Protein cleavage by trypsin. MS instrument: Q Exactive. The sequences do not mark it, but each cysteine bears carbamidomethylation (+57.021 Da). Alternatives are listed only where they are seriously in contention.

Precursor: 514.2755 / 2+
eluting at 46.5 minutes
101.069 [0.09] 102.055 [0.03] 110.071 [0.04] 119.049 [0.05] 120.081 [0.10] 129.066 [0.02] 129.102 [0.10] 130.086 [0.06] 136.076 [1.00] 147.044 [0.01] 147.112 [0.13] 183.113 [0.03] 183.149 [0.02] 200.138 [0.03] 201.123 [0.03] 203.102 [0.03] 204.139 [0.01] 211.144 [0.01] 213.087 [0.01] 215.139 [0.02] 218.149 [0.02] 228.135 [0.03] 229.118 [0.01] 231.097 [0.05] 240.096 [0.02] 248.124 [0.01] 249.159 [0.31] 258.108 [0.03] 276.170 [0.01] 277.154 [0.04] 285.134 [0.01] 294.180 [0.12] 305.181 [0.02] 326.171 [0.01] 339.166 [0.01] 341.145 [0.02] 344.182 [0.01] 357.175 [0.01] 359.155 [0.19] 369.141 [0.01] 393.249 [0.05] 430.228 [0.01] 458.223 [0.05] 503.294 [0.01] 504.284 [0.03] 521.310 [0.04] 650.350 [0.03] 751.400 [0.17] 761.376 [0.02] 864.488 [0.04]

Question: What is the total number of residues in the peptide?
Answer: 8 residues long.

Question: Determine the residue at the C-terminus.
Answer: The residue is lysine (K).

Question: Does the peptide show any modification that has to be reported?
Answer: No, none.

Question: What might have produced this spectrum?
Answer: YLTEQVFK (prob. 0.99)

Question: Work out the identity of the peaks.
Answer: Imm-Y 136.076, a(2) 249.159, internal TEQ 359.155, y(6) 751.400, y(1) 147.112, y(2) 294.180, Imm-F 120.081, y(1)-H2O 129.102, y(1)-NH3 130.086, internal TE 231.097, y(3) 393.249, internal TEQV 458.223, b(2) 277.154, y(7) 864.488, y(4) 521.310, Imm-E 102.055, internal EQ 258.108, y(4)-NH3 504.284, internal QV-CO 200.138, y(5) 650.350, internal QV 228.135, internal TE-CO 203.102, internal TEQ-H2O 341.145, internal EQ-H2O 240.096, internal LT 215.139, y(2)-H2O 276.170, internal EQV-H2O 339.166, internal LTE-H2O 326.171, y(4)-H2O 503.294, internal LTE 344.182, internal TE-H2O 213.087, internal EQV 357.175

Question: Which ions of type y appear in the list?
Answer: y1, y2, y3, y4, y5, y6 and y7.

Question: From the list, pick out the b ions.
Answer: b2.

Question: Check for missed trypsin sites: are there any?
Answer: There are none.

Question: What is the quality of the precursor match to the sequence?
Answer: Compared with the calculated m/z (514.2766), the error amounts to -2.1 ppm.